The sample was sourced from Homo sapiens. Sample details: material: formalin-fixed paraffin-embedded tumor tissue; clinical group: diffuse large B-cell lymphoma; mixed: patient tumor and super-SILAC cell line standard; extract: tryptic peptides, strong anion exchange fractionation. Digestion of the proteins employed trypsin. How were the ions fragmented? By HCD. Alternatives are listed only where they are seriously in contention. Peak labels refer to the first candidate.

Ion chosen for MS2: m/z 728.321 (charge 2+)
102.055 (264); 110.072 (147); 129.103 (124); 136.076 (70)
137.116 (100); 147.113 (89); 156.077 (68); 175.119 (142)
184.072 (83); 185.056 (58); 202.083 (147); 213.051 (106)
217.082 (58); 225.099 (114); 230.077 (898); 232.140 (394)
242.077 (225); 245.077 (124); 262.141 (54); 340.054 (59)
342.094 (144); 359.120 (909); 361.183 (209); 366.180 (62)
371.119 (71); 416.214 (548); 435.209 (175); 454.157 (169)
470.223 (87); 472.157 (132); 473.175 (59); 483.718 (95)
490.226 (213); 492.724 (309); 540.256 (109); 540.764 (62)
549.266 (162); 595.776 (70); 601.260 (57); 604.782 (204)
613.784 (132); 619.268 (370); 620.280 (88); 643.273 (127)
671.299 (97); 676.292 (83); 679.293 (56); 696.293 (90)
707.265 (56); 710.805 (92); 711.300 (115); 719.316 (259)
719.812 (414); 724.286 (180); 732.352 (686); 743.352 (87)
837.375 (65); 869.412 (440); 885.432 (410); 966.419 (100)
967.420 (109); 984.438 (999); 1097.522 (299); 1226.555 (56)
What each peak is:
984.438	y8
359.120	b3
230.077	b2
732.352	y6
869.412	y7
719.812	p-NH3 2+
232.140	y2
619.268	y5
492.724	y8 2+
1097.522	y9
102.055	imm E
719.316	p-H2O 2+
490.226	y4
361.183	y3
604.782	y10-H2O 2+
724.286	b6
435.209	y7 2+
549.266	y9 2+
202.083	a2
110.072	imm H
342.094	b3-NH3
175.119	y1
613.784	y10 2+
245.077	internal-DE
540.256	y9-H2O 2+
967.420	y8-NH3
213.051	b2-NH3
966.419	b8
671.299	y11 2+
696.293	a6
837.375	b7
366.180	internal-LN(+0.98)H
217.082	internal-DE-CO
601.260	y5-H2O
707.265	b6-NH3
1226.555	y10
What it could be:
  NDELN(+0.98)HLEEEGR - 99%
Modified residues: deamidation on N5; Calculated monoisotopic mass: 1454.6274 Da; Backbone bonds with an ion: 11 of 11; Neutral mass: 1454.627 Da; Residues the ladder does not order: none